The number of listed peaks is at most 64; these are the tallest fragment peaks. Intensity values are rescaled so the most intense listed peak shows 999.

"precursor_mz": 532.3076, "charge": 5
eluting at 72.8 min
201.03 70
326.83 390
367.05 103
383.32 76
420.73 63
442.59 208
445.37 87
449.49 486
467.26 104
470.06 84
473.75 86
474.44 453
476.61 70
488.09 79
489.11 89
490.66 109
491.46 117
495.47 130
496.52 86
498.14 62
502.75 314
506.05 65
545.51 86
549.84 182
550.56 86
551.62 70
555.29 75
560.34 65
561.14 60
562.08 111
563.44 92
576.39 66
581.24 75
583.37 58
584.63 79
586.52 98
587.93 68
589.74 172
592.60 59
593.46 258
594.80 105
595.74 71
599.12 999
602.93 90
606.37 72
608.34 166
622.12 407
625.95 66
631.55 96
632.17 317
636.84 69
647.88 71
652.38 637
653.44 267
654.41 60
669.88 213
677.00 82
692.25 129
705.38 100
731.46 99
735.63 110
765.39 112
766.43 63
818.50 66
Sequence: DLKKFETLNVSGKVPHVLPLKSHA
P(correct): 0.99
Modifications: none
Monoisotopic mass: 2656.5065 Da
Precursor mass error: -1.8 ppm
Matched intensity: 28%
Bond coverage: 8 of 23
Observed mass: 2656.502 Da
Order taken from the database: D1-F5, E6-N9, G12-V14, P15-V17, L20-A24
Annotation: 201.03 a2, 326.83 y6++, 383.32 y7++, 467.26 b4-H2O, 545.51 b9++, 549.84 y10++, 555.29 y5, 594.80 b10++, 632.17 b5, 652.38 y6, 653.44 y6 isotope, 692.25 y13++, 735.63 y14++, 765.39 y7, 766.43 y7 isotope

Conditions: Organism: Schizosaccharomyces pombe OY26. Experimental condition: strain: oy26; material: whole cell lysate; extract: in-gel digest with AspN. Protease for the digest: Asp-N. Fragmentation by CID; spectra measured on LTQ Orbitrap Elite. The fragment scans are low resolution (about ±0.5 m/z).